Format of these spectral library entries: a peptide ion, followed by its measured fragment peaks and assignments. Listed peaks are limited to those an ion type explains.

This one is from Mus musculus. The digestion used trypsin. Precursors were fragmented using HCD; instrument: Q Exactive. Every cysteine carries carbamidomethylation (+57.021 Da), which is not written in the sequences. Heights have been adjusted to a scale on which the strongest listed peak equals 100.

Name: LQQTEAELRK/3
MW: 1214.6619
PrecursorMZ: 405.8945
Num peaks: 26
84.045 19 Imm-E-H2O
84.082 10 Imm-K-NH3
86.097 100 Imm-L/I
101.072 11 Imm-Q
102.056 12 Imm-E
129.103 8 y1-H2O
130.087 4 y1-NH3
147.113 7 y1
183.077 10 internal EA-H2O
201.088 3 internal EA
225.125 6 b2-NH3
242.151 10 b2
257.126 3 internal QQ
303.215 4 y2
308.693 5 y5++
364.209 3 y6-H2O++
416.299 14 y3
423.739 6 y7++
478.762 15 y8-H2O++
479.257 22 y8-NH3++
542.793 13 y9-H2O++
543.288 24 y9-NH3++
545.343 10 y4
616.380 15 y5
745.426 8 y6
846.471 8 y7
Confidence: 0.99

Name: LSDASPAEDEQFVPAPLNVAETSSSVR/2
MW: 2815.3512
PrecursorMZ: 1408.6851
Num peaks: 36
298.139 4 b3-H2O
373.134 2 internal DEQ
385.173 2 internal SPAE
413.168 7 internal PAED
448.251 2 y4
474.220 2 b5
535.287 3 y5
542.209 4 internal PAEDE
636.330 6 y6
670.269 5 internal PAEDEQ
753.337 2 b8-H2O
765.374 4 y7
771.357 2 b8
836.411 8 y8
868.365 2 b9-H2O
886.375 2 b9
935.478 2 y9
1049.522 4 y10
1126.464 2 b11-NH3
1259.667 16 y12
1290.542 3 b12
1291.538 4 b12 isotope
1330.698 3 y13
1331.694 3 y13 isotope
1371.612 3 b13-H2O
1372.603 5 b13-NH3
1389.619 5 b13
1390.620 5 b13 isotope
1410.733 3 y14-NH3
1427.751 82 y14
1428.751 100 y14 isotope
1526.812 13 y15
1527.825 17 y15 isotope
1673.884 7 y16
1674.882 10 y16 isotope
1801.933 2 y17
Confidence: 0.99

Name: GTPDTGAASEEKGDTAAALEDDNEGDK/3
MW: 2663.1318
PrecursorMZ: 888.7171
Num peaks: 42
185.092 13 internal PD-CO
213.087 56 internal PD
296.124 8 internal TPD-H2O
314.134 37 internal TPD
319.161 20 y3
353.144 8 b4-H2O
371.155 10 b4
430.192 7 y4-H2O
442.193 19 internal PDTGA
448.204 9 y4
454.194 8 b5-H2O
513.231 25 internal PDTGAA
562.247 24 y5
579.750 10 y11-H2O++
582.251 11 b7-H2O
600.260 11 b7
653.290 8 b8-H2O
666.289 8 y13-NH3++
677.273 29 y6
792.299 56 y7
824.865 10 y16++
836.027 27 y25+++
883.046 9 p-NH3+++
903.331 14 y8-H2O
921.343 100 y8
997.424 18 y19++
1032.948 27 y20++
1034.428 85 y9
1068.469 12 y21++
1088.468 13 y22-NH3++
1096.975 28 y22++
1105.463 81 y10
1147.503 31 y23++
1158.494 9 y11-H2O
1176.501 47 y11
1205.018 16 y24++
1205.518 27 y24++ isotope
1247.541 18 y12
1253.548 27 y25++
1330.569 8 y13-H2O
1348.587 15 y13
1520.633 21 y15
Confidence: 0.99

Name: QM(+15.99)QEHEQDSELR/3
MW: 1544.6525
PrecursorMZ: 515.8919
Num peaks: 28
110.072 53 Imm-H
158.093 11 y1-NH3
175.120 49 y1
212.103 10 b2-CH4SO
249.098 9 internal EH-H2O
259.075 48 b2-NH3
267.110 19 internal EH
271.176 10 y2-NH3
276.102 14 b2
288.204 94 y2
326.629 28 b5-H2O++
391.152 17 b6-H2O++
417.247 23 y3
455.184 12 b7-H2O++
504.281 74 y4
507.242 45 y8++
509.890 80 p-H2O+++
562.754 21 y9-H2O++
571.756 10 y9++
619.310 78 y5
626.784 39 y10-H2O++
627.278 100 y10-NH3++
635.789 13 y10++
652.255 14 b5-H2O
730.339 25 y6-NH3
747.365 59 y6
876.408 45 y7
1013.463 12 y8
Confidence: 0.99